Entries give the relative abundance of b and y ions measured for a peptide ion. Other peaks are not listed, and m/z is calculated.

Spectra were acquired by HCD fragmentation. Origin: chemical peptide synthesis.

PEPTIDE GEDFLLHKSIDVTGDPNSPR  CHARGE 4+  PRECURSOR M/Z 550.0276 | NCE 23
175.119 32 y1
180.106 13 y3 2+
187.071 88 b2
272.172 86 y2
285.653 999 y5 2+
302.098 34 b3
343.167 39 y6 2+
359.204 207 y3
473.247 195 y4
485.921 14 b13 3+
514.264 18 b9 2+
543.270 156 b15 3+
570.299 330 y5
628.320 50 b11 2+
642.646 31 b18 3+
671.013 21 y18 3+
677.854 144 b12 2+
728.378 92 b13 2+
742.348 54 y7
756.888 91 b14 2+
814.402 738 b15 2+
862.928 27 b16 2+
919.950 27 b17 2+

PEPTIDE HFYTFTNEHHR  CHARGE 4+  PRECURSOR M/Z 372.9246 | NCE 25
156.593 34 y2 2+
175.119 229 y1
225.122 80 y3 2+
275.126 18 b4 2+
285.135 445 b2
289.643 35 y4 2+
312.178 230 y2
314.151 65 y7 3+
346.665 253 y5 2+
393.174 15 b9 3+
397.189 999 y6 2+
448.198 370 b3
449.237 167 y3
470.723 413 y7 2+
521.247 39 y8 2+
549.246 224 b4
578.279 166 y4
692.322 150 y5
793.370 53 y6

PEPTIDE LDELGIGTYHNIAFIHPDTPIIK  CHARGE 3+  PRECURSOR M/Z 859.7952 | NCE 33
147.113 286 y1
229.118 731 b2
260.197 275 y2
358.161 920 b3
373.281 28 y3
392.234 44 y7 2+
460.764 166 y8 2+
470.334 306 y4
471.245 75 b4
528.266 236 b5
571.381 322 y5
590.840 29 y10 2+
641.350 60 b6
698.372 17 b7
699.357 30 b13 2+
739.922 61 y13 2+
783.461 999 y7
808.451 156 y14 2+
829.433 23 b15 2+
889.983 80 y15 2+
897.962 45 b16 2+
920.520 292 y8
940.507 71 y16 2+
969.018 308 y17 2+
1004.002 33 b18 2+
1025.560 70 y18 2+
1033.604 81 y9
1054.070 230 y19 2+
1099.542 38 b10
1103.052 35 b20 2+
1110.612 69 y20 2+
1159.594 62 b21 2+
1180.672 105 y10
1213.585 54 b11
1251.710 169 y11
1326.669 35 b12
1364.794 54 y12
1397.706 44 b13
1478.837 84 y13
1544.774 79 b14
1615.896 31 y14
1657.858 57 b15

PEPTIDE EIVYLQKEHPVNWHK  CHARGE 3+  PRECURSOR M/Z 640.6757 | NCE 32
147.113 221 y1
243.134 791 b2
284.172 231 y2
342.202 187 b3
390.711 291 y6 2+
459.241 42 y7 2+
470.251 107 y3
505.266 90 b4
523.762 24 y8 2+
584.294 197 y4
587.809 268 y9 2+
619.332 80 b10 2+
651.839 229 y10 2+
683.362 118 y5
708.381 679 y11 2+
780.415 884 y6
789.912 999 y12 2+
839.447 999 y13 2+
887.457 86 b14 2+
917.474 219 y7
1003.546 36 b8
1046.517 188 y8
1174.612 138 y9
1302.670 22 y10

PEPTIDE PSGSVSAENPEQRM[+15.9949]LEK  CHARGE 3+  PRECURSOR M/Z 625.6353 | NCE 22
147.113 158 y1
185.092 468 b2
242.114 112 b3
329.146 217 b4
410.721 68 y6 2+
428.214 103 b5
515.246 80 b6
580.790 208 y9 2+
586.283 59 b7
680.830 143 y11 2+
724.346 745 y12 2+
773.880 276 y13 2+
817.396 137 y14 2+
845.907 923 y15 2+
864.896 86 b16 2+
889.423 999 y16 2+

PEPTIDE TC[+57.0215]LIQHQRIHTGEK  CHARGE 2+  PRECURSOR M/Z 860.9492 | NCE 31
262.086 659 b2
375.170 644 b3
434.225 655 y4
488.254 237 b4
571.283 222 y5
617.326 250 y10 2+
673.868 233 y11 2+
684.367 217 y6
723.375 256 b12 2+
730.410 225 y12 2+
787.896 999 b13 2+
840.469 273 y7
968.527 333 y8
1037.531 299 b8
1105.586 730 y9
1150.615 255 b9
1233.645 532 y10
1287.674 703 b10

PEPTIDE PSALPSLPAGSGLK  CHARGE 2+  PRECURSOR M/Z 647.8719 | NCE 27
147.113 14 y1
185.092 70 b2
256.129 462 b3
260.197 3 y2
317.218 5 y3
369.213 444 b4
404.250 4 y4
461.272 10 y5
463.769 77 y10 2+
466.266 21 b5
520.311 22 y11 2+
532.309 4 y6
553.298 11 b6
629.362 143 y7
666.382 25 b7
742.446 17 y8
829.478 38 y9
926.531 999 y10
1035.547 3 b12
1039.615 50 y11
1110.652 47 y12
1197.684 38 y13

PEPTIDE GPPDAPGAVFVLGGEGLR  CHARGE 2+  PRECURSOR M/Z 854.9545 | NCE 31
155.081 93 b2
175.119 43 y1
252.134 21 b3
345.224 81 y3
367.161 364 b4
438.198 598 b5
474.267 10 y4
474.269 10 y9 2+
531.289 19 y5
535.251 23 b6
588.310 146 y6
592.273 11 b7
636.359 130 y13 2+
663.310 48 b8
671.878 37 y14 2+
701.394 148 y7
762.378 64 b9
777.917 134 y16 2+
800.462 92 y8
909.446 25 b10
947.531 221 y9
1008.515 23 b11
1046.599 121 y10
1117.636 46 y11
1121.599 17 b12
1174.658 95 y12
1271.711 999 y13
1342.748 172 y14
1457.775 33 y15
1554.828 15 y16

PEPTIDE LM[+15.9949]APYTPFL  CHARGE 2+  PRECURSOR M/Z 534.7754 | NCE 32
132.102 913 y1
261.127 624 b2
279.170 507 y2
332.164 676 b3
376.223 840 y3
693.328 999 b6

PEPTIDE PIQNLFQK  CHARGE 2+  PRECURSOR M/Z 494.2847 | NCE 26
147.113 125 y1
211.144 365 b2
275.171 91 y2
339.203 153 b3
389.216 22 y6 2+
422.240 123 y3
445.758 40 y7 2+
453.246 73 b4
535.324 71 y4
566.330 158 b5
649.367 238 y5
713.398 75 b6
777.425 999 y6
841.457 45 b7
890.509 336 y7

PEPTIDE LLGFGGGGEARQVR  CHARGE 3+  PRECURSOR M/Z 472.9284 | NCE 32
175.119 49 y1
227.175 59 b2
274.187 5 y2
284.197 24 b3
315.196 43 y5 2+
402.246 13 y3
436.738 5 y8 2+
465.249 29 y9 2+
493.760 188 y10 2+
567.294 93 y11 2+
595.805 999 y12 2+
629.384 10 y5
652.347 170 y13 2+
986.513 7 y10

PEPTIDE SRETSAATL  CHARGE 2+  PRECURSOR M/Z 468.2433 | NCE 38
132.102 597 y1
233.150 558 y2
244.140 88 b2
373.183 49 b3
474.231 71 b4
561.263 304 b5
632.300 999 b6
703.337 912 b7
804.385 124 b8